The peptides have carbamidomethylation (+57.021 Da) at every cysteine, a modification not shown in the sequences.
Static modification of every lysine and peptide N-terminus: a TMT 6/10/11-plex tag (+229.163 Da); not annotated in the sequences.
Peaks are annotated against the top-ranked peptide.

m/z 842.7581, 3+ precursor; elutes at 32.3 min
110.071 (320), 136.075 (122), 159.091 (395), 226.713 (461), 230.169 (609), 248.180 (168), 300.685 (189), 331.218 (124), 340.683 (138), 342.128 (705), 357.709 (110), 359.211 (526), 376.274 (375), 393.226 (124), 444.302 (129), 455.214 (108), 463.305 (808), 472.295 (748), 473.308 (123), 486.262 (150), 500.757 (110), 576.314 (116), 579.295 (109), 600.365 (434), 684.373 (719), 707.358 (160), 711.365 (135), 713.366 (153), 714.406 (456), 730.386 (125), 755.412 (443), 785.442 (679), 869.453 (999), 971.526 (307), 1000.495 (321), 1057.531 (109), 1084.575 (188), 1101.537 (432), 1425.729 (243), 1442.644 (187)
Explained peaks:
* 376.274 = y1 +K
* 463.305 = y2 +S
* 600.365 = y3 +H
* 300.685 = y3++
* 714.406 = y4 +N
* 357.709 = y4++
* 785.442 = y5 +A
* 393.226 = y5++
* 971.526 = y6 +W
* 486.262 = y6++
* 1425.729 = y10
* 713.366 = y10++
* 359.211 = b1 +E
* 472.295 = b2 +L
* 684.373 = b4 +PD
* 755.412 = b5 +A
* 869.453 = b6 +N
* 1000.495 = b7 +M
* 1101.537 = b8 +T
* 1442.644 = b11 +PED
* 331.218 = a1
* 444.302 = a2
* 342.128 = internal PED
* 455.214 = internal PEDL
* 110.071 = immonium H
* 159.091 = immonium W
* 230.169 = tag ion
Candidate: ELPDANMTPEDLWANHSK
Confidence in the match: very strong
Molecular formula: C105[13C]8H174N26[15N]2O35S
Precursor error: -4.0 ppm
Matched intensity: 84%
Bonds covered: 14 of 17
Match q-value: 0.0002

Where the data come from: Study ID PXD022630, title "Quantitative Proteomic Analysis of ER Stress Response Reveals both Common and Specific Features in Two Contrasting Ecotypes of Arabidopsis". Sample source (organism): Arabidopsis thaliana. Experimental condition: material: whole seedlings. The protease used was trypsin. Spectra were acquired by HCD fragmentation; the instrument was Q Exactive.